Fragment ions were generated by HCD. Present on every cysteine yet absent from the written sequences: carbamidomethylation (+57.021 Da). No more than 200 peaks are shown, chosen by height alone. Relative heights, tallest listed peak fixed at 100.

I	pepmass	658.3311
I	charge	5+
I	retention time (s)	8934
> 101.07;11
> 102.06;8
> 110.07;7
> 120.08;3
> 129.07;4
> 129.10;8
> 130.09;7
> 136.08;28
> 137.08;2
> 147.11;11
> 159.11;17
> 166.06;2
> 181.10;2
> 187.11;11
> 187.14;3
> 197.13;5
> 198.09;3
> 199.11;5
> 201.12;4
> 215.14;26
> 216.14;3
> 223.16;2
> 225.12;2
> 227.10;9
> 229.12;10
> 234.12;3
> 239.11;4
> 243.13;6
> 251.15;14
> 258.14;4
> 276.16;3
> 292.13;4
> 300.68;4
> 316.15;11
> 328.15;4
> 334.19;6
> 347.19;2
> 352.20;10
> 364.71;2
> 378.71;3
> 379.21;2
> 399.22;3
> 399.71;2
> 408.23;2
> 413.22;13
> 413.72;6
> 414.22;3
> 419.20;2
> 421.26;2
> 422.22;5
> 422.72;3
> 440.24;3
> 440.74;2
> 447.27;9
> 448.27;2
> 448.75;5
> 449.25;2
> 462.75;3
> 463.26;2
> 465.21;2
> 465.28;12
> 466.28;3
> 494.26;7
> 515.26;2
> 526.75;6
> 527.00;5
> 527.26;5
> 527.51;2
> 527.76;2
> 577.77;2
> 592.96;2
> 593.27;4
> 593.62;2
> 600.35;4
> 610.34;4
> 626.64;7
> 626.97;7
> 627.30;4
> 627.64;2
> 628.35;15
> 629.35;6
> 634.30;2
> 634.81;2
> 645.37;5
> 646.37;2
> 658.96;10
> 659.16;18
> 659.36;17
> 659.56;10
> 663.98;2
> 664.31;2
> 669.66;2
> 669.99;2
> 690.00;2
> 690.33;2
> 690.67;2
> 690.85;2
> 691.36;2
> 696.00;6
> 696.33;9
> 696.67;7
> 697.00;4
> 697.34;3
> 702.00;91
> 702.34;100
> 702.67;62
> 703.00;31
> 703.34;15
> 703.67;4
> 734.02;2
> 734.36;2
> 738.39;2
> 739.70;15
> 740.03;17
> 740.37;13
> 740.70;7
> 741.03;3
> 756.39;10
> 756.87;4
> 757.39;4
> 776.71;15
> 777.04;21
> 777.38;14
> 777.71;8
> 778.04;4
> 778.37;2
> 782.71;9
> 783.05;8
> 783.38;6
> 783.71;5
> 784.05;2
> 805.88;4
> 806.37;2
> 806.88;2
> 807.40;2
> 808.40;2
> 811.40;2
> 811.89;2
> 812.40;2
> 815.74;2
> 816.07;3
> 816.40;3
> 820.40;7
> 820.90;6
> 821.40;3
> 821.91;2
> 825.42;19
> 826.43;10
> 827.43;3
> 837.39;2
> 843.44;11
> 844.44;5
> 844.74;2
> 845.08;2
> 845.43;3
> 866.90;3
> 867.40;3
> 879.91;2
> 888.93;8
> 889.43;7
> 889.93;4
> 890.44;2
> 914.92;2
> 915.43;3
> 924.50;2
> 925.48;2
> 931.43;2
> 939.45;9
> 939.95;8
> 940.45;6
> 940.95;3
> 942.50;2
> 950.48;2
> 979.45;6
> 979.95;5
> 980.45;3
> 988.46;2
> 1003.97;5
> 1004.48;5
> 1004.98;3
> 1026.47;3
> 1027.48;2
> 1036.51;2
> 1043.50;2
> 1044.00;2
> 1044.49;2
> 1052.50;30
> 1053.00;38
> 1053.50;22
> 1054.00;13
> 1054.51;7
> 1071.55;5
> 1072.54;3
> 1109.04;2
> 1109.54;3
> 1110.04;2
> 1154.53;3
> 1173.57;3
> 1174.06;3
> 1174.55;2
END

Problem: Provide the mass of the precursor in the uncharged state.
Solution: (m/z − 1.00728) × 5 = 3286.619 Da.

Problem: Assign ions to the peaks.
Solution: 147.11 y1, 276.16 y2, 347.19 y3, 494.26 y4, 1026.47 y8, 1154.53 y9, 577.77 y9++, 634.30 y10++, 690.85 y11++, 820.40 y13++, 888.93 y14++, 592.96 y14+++, 939.45 y15++, 626.64 y15+++, 1003.97 y16++, 669.66 y16+++, 1052.50 y17++, 702.00 y17+++, 1109.04 y18++, 739.70 y18+++, 1173.57 y19++, 782.71 y19+++, 844.74 y21+++, 251.15 b2, 352.20 b3, 465.28 b4, 628.35 b5, 378.71 b6++, 843.44 b7, 422.22 b7++, 942.50 b8, 1071.55 b9, 129.10 y1-H2O, 130.09 y1-NH3, 258.14 y2-H2O, 811.40 y13-H2O++, 811.89 y13-NH3++, 1043.50 y17-H2O++, 1044.00 y17-NH3++, 334.19 b3-H2O, 447.27 b4-H2O, 610.34 b5-H2O, 738.39 b6-H2O, 825.42 b7-H2O, 413.22 b7-H2O++, 924.50 b8-H2O, 925.48 b8-NH3, 462.75 b8-H2O++, 223.16 a2, 600.35 a5, 159.11 SV-CO internal, 187.11 SV internal, 187.14 TI-CO internal, 197.13 TI-H2O internal, 199.11 PE-CO internal, 201.12 VE-CO internal, 215.14 TI internal, 225.12 EL-H2O internal, 227.10 PE internal, 229.12 VE internal, 239.11 HT internal, 243.13 EL internal, 292.13 YQ internal, 316.15 SVE internal, 328.15 PET internal, 465.21 PETH internal, 515.26 HTIY internal, 593.27 PETHQ internal, 101.07 immonium Q, 102.06 immonium E, 110.07 immonium H, 120.08 immonium F, 136.08 immonium Y, 137.08 immonium Y M+1, 216.14 TI internal M+1, 379.21 b6++ M+1, 413.72 b7-H2O++ M+1, 414.22 b7-H2O++ M+2, 422.72 b7++ M+1, 448.27 b4-H2O M+1, 463.26 b8-H2O++ M+1, 466.28 b4 M+1, 626.97 y15+++ M+1, 627.30 y15+++ M+2, 627.64 y15+++ M+3, 629.35 b5 M+1, 634.81 y10++ M+1, 669.99 y16+++ M+1, 691.36 y11++ M+1, 702.34 y17+++ M+1, 702.67 y17+++ M+2, 703.00 y17+++ M+3, 740.03 y18+++ M+1, 740.37 y18+++ M+2, 740.70 y18+++ M+3, 783.05 y19+++ M+1, 783.38 y19+++ M+2, 783.71 y19+++ M+3, 812.40 y13-NH3++ M+1, 820.90 y13++ M+1, 821.40 y13++ M+2, 821.91 y13++ M+3, 826.43 b7-H2O M+1, 827.43 b7-H2O M+2, 844.44 b7 M+1, 845.08 y21+++ M+1, 889.43 y14++ M+1, 889.93 y14++ M+2, 890.44 y14++ M+3, 939.95 y15++ M+1, 940.45 y15++ M+2, 940.95 y15++ M+3, 1004.48 y16++ M+1, 1004.98 y16++ M+2, 1027.48 y8 M+1, 1044.49 y17-NH3++ M+1, 1053.00 y17++ M+1, 1053.50 y17++ M+2, 1054.00 y17++ M+3, 1072.54 b9 M+1, 1109.54 y18++ M+1, 1110.04 y18++ M+2, 1174.06 y19++ M+1

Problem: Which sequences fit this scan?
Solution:
1. LHTIYQSVELPETHQMLLQTCRDFAEK, almost certain, 99%